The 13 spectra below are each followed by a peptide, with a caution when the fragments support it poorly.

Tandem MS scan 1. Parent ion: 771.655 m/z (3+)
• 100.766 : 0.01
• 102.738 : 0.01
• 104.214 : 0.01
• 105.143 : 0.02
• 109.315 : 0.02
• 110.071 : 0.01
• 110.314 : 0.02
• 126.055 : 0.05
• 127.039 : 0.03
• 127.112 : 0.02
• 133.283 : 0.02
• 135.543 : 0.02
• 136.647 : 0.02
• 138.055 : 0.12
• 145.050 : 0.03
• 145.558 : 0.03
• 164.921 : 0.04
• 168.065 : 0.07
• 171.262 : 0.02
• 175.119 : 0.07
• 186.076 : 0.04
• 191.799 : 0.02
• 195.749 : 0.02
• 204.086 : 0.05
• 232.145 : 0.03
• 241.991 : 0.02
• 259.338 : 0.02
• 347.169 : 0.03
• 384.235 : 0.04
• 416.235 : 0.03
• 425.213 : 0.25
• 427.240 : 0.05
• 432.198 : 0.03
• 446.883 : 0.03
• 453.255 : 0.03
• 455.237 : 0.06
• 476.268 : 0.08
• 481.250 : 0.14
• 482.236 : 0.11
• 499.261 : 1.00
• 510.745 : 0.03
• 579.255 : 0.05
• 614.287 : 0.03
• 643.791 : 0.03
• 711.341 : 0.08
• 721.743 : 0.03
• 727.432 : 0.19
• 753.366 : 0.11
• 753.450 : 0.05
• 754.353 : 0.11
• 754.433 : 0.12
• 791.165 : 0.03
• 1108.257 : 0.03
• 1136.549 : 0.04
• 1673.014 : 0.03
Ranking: unidentified

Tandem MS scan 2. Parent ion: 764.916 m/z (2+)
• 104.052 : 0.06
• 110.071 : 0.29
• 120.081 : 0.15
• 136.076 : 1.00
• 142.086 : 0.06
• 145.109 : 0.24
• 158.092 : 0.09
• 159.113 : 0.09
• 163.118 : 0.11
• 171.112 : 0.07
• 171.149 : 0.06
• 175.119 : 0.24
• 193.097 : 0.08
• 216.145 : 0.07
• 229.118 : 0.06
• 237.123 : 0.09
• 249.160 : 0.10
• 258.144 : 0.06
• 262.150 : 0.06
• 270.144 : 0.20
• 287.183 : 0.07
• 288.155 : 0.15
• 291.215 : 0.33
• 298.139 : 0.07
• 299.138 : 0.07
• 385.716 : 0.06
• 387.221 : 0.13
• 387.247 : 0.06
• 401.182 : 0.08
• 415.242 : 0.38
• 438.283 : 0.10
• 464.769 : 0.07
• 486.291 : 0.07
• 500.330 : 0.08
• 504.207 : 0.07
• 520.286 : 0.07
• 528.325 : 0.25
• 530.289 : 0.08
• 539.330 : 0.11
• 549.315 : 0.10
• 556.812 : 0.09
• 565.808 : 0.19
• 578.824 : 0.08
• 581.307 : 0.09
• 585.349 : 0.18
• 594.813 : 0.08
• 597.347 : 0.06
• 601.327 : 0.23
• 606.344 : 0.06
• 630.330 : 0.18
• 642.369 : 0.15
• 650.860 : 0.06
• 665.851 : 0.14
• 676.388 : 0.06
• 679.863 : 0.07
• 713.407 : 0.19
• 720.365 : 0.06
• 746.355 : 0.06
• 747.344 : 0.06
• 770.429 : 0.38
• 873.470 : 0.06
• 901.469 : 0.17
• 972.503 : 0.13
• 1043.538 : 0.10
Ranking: none found

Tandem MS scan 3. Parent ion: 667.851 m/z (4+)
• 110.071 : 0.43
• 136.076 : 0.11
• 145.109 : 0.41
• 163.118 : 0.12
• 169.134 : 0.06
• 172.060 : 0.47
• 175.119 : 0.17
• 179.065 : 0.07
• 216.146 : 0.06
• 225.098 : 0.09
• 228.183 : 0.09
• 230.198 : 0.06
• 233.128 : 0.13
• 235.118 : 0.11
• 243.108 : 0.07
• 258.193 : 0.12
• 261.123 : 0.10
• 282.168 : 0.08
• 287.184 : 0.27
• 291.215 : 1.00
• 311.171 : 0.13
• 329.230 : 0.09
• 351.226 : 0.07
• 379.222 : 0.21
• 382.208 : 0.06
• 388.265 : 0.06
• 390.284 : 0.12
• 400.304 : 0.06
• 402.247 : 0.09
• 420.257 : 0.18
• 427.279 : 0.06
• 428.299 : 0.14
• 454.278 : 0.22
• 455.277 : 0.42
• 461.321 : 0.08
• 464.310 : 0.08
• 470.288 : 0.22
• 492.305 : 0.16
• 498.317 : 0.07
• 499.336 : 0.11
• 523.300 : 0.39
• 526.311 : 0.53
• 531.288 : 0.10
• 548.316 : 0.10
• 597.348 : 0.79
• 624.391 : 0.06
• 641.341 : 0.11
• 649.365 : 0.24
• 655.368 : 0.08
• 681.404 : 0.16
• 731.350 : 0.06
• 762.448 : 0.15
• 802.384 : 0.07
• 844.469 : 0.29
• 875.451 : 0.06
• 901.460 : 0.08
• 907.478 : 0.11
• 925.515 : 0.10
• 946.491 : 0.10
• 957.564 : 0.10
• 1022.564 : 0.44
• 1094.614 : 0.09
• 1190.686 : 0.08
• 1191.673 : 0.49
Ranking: no reliable match

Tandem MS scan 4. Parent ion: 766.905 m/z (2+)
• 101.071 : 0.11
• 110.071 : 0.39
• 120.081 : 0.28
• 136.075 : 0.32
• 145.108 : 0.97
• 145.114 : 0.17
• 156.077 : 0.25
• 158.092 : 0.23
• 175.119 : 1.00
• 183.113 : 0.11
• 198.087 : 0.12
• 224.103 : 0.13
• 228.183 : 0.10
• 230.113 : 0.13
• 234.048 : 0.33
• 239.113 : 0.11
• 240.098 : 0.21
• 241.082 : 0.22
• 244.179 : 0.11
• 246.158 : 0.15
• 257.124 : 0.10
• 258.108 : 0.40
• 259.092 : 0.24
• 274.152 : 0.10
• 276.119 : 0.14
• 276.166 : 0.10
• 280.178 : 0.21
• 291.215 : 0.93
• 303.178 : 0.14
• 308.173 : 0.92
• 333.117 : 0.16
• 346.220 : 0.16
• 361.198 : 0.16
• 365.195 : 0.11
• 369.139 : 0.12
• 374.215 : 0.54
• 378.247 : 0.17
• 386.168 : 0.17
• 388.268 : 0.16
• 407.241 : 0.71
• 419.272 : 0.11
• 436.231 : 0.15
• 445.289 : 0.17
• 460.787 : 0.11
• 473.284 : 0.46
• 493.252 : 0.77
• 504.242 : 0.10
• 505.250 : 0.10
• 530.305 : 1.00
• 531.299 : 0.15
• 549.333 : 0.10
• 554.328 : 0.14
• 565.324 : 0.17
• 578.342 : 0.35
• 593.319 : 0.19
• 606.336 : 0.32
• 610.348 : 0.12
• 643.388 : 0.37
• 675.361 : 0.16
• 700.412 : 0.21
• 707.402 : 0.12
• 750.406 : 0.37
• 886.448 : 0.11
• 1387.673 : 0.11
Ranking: unassigned

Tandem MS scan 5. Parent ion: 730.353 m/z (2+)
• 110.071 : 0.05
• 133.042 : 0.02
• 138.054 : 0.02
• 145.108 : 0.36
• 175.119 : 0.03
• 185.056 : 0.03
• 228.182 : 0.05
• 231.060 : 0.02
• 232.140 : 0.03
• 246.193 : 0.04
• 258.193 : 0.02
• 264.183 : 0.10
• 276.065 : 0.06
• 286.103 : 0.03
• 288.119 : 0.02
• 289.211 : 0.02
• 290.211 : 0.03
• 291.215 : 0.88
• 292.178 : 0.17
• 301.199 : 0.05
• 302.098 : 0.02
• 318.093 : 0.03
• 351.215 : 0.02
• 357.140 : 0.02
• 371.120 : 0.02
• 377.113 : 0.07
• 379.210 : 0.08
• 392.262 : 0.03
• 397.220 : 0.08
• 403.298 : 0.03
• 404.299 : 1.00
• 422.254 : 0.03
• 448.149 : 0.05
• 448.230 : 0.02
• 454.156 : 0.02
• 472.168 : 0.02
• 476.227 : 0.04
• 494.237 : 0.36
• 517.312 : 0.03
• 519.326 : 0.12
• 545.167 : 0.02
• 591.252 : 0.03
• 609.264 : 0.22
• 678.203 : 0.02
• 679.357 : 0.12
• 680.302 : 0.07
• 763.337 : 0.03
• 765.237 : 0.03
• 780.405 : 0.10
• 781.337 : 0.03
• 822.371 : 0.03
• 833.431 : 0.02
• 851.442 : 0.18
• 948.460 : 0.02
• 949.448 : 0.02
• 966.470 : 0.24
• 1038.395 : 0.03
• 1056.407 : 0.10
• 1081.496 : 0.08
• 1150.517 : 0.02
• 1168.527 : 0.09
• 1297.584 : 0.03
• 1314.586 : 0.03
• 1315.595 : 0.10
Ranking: none found

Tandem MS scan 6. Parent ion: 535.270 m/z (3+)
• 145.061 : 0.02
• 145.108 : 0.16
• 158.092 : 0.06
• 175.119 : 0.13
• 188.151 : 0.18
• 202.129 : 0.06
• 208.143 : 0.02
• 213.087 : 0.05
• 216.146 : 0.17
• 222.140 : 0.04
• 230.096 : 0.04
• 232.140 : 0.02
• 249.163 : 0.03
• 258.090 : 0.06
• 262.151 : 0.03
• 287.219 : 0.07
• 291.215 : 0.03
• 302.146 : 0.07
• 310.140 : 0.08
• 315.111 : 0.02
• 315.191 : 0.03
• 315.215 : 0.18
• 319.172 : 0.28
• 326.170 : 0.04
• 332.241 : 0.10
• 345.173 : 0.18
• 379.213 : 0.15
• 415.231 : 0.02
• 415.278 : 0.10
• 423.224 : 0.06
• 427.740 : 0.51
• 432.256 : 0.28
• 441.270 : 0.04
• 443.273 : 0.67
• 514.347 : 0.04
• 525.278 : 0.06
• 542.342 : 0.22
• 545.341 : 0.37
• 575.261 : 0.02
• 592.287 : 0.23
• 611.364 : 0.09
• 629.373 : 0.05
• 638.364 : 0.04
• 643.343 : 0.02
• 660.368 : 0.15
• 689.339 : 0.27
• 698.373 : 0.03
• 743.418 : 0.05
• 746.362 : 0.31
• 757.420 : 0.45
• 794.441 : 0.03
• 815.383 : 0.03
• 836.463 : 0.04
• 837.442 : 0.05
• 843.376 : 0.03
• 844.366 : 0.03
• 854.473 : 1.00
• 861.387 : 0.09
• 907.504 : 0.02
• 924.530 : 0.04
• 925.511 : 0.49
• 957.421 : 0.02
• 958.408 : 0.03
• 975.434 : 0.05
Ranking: not identified

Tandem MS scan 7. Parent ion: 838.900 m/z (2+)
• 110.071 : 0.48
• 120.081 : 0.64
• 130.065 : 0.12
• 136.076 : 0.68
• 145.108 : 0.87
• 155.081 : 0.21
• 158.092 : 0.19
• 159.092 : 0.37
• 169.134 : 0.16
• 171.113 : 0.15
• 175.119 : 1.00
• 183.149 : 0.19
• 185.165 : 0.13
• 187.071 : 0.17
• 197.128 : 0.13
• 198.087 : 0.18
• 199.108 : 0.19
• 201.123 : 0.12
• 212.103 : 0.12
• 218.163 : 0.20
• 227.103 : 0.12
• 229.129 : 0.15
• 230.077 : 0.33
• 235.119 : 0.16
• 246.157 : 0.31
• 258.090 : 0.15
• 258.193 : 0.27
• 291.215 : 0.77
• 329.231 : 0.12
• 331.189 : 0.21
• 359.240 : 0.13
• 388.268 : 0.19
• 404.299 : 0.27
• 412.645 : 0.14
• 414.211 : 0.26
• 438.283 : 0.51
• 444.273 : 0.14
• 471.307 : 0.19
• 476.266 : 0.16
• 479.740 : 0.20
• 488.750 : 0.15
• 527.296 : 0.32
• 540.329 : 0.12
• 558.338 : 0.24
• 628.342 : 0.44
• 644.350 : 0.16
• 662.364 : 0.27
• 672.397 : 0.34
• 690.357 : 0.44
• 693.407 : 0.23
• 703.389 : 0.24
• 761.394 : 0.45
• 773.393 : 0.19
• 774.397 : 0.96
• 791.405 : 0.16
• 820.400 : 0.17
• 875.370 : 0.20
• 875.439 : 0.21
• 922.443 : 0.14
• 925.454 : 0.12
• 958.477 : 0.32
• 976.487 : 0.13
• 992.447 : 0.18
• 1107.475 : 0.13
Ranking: unassigned

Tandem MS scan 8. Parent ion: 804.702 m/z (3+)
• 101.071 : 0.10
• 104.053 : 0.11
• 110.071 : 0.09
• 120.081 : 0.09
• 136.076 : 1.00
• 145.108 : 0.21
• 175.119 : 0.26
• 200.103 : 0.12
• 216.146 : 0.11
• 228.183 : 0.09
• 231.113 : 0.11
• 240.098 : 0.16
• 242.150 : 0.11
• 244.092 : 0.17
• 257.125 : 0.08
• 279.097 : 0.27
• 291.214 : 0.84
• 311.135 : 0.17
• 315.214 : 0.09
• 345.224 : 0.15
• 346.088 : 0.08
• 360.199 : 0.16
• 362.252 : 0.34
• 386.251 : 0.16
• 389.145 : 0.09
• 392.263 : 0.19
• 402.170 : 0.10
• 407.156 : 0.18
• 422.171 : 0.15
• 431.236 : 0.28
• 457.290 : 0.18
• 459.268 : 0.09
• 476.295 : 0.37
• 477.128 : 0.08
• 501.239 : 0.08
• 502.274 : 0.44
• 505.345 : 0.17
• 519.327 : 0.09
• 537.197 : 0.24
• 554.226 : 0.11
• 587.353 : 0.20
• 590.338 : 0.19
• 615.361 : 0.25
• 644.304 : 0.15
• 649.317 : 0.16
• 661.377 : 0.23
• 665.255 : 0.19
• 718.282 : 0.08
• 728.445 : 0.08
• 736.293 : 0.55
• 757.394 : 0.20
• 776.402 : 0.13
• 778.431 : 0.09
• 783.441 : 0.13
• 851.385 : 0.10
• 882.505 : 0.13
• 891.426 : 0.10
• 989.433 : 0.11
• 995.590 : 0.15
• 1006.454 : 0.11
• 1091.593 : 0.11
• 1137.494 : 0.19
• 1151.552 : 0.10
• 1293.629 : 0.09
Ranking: no confident match

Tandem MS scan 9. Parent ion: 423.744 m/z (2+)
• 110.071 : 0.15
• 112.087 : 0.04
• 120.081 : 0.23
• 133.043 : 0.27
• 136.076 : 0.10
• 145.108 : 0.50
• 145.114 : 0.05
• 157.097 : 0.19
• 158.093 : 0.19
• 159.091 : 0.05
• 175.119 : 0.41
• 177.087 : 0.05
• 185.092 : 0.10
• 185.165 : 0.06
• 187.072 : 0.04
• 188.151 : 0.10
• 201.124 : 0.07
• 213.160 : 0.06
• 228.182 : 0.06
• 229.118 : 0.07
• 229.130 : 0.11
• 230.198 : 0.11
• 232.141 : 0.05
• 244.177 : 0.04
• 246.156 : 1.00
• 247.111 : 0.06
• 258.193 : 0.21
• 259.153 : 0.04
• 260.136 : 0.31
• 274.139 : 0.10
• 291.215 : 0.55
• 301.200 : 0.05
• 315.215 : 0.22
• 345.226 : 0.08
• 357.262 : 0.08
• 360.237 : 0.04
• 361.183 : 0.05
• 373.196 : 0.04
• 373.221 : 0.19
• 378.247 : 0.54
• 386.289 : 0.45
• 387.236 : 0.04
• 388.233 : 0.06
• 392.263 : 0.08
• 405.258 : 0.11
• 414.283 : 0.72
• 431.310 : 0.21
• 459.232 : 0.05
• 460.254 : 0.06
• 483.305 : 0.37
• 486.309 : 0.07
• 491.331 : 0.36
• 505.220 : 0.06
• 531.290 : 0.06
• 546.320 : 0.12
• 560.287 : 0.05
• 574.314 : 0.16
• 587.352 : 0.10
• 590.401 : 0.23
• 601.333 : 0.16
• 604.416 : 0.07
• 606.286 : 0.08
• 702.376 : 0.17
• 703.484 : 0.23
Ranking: unknown

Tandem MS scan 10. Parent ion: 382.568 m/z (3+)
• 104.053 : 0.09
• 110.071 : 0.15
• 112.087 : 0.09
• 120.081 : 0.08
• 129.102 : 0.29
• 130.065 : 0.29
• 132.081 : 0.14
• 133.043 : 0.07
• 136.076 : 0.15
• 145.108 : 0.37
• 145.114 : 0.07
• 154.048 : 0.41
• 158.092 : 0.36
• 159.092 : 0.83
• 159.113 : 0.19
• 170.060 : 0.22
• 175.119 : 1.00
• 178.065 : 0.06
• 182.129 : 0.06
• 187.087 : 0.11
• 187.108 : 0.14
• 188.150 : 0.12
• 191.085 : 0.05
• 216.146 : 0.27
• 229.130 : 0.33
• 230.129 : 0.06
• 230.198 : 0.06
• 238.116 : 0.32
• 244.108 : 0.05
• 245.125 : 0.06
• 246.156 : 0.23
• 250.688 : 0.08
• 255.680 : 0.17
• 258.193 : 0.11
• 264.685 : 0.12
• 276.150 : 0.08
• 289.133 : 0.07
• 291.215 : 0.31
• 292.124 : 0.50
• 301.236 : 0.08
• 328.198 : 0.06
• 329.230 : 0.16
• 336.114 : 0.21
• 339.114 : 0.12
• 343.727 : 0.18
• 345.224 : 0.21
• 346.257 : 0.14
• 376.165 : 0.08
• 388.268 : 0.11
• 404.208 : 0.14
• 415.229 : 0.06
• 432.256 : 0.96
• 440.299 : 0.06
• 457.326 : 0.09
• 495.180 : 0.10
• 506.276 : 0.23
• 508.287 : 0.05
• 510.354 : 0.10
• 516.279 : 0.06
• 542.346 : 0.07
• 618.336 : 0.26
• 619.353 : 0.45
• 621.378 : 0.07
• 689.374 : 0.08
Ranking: unidentified

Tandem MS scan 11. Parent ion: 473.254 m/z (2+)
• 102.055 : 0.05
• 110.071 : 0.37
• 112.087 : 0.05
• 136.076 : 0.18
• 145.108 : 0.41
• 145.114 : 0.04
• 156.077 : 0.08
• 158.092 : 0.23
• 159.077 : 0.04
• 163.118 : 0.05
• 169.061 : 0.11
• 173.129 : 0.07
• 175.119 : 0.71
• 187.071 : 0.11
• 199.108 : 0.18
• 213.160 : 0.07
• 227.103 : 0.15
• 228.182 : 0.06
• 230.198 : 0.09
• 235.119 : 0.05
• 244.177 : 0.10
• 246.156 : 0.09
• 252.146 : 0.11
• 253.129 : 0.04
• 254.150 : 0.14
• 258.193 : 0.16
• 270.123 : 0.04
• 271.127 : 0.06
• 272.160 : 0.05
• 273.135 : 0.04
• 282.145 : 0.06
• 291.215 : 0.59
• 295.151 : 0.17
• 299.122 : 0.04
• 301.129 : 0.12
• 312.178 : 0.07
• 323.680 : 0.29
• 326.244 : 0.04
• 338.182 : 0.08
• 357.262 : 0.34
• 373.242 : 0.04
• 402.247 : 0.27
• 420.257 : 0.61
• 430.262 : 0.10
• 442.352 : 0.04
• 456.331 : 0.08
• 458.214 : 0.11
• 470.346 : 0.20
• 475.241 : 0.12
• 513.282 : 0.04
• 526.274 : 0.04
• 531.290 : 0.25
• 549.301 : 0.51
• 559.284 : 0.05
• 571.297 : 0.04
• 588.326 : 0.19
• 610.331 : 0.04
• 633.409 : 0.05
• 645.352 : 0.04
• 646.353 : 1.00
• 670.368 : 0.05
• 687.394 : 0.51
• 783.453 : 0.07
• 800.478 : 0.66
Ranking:
- (ac)-GSLPEEK(itraq4) | 80%
Peaks accounted for:
- 291.215: y1 +K(itraq4)
- 420.257: y2 +E
- 549.301: y3 +E
- 646.353: y4 +P
- 323.680: y4++
- 187.071: b2 +(ac)-GS
- 402.247: y2-H2O
- 531.290: y3-H2O
- 169.061: b2-H2O
- 282.145: b3-H2O
- 159.077: a2
- 272.160: a3
- 102.055: immonium E
- 145.108: cleaved tag

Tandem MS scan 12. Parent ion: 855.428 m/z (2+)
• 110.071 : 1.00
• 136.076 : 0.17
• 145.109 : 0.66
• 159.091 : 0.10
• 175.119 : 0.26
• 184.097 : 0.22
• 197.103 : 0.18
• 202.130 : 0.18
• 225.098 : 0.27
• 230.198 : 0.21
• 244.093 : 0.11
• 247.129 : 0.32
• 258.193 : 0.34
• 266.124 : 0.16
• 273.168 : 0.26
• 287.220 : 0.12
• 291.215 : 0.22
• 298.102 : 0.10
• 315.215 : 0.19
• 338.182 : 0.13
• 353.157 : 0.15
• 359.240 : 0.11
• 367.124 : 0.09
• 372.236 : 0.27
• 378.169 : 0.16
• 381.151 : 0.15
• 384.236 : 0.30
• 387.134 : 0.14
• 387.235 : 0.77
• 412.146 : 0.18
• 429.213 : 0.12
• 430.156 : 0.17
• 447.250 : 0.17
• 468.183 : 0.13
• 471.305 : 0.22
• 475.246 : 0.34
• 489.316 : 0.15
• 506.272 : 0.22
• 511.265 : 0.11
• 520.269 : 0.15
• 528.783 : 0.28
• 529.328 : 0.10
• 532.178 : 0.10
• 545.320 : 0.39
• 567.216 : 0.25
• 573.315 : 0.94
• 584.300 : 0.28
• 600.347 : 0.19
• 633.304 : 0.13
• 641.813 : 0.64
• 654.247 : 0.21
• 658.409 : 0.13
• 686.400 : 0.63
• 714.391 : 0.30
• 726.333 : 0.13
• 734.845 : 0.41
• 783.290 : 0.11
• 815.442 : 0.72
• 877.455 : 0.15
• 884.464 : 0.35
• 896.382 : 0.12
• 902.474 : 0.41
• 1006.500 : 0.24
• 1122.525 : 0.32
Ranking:
- (itraq4)-GIC(cam)IPEC(cam)IVGEYR | 55%
Peaks accounted for:
- 175.119: y1 +R
- 338.182: y2 +Y
- 1122.525: y9
- 202.130: b1 +(itraq4)-G
- 315.215: b2 +I
- 475.246: b3 +C(cam)
- 287.220: a2
- 447.250: a3
- 136.076: immonium Y
- 145.109: cleaved tag

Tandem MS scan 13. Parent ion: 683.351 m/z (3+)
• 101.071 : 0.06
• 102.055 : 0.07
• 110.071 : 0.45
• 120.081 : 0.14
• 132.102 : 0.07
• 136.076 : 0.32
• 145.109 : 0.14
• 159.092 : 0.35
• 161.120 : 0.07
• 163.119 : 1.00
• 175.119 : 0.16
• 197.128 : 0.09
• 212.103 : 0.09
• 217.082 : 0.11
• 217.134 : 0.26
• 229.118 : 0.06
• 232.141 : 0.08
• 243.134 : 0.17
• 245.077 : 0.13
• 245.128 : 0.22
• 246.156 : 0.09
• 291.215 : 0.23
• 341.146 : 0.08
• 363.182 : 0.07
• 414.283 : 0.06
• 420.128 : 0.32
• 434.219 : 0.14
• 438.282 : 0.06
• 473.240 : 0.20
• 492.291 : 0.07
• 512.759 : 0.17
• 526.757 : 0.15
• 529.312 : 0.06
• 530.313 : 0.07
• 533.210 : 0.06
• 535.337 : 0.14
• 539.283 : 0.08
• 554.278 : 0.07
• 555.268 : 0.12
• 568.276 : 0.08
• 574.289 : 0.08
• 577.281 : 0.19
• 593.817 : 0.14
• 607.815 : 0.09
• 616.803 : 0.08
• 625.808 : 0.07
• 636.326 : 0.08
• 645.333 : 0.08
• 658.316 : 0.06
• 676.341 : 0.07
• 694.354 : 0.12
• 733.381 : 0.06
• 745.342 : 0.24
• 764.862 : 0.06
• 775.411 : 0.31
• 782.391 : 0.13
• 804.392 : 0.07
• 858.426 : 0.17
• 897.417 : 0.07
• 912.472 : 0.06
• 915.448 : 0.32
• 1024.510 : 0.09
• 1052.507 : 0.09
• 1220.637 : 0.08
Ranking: unidentified

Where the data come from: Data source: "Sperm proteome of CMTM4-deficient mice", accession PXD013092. In terms of species, the sample is from Mus musculus. Recorded for this sample: material: sperm; itraq mix: Cmtm4 knockout and wild type. The digest was prepared with trypsin. The mass spectrometer used for acquisition was Q Exactive.